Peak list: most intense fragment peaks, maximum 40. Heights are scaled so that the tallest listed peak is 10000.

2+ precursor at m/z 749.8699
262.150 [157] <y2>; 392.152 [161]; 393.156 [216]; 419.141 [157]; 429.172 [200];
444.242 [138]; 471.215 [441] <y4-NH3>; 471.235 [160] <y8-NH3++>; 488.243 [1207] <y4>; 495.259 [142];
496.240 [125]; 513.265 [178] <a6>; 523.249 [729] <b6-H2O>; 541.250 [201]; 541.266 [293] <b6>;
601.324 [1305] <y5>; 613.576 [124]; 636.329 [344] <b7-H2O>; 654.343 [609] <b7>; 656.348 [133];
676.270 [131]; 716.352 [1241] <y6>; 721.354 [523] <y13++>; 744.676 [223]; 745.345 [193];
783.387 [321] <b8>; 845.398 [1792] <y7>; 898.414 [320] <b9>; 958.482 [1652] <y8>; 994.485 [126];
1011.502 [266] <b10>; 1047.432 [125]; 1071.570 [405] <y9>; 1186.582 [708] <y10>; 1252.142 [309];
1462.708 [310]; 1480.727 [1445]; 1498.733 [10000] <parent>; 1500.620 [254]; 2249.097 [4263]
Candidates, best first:
  GPGTDLLEDLPESR - confident
Calculated mass: 1497.7311 Da; Cleavages seen: 9 of 13; Organism: Bos taurus; Observed mass: 1497.725 Da; Residues whose order the peaks leave open: P2-T4, P11-E12, S13-R14

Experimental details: The sample comes from Bos taurus. Peptides were produced with trypsin as the protease. The mass spectrometer was timsTOF.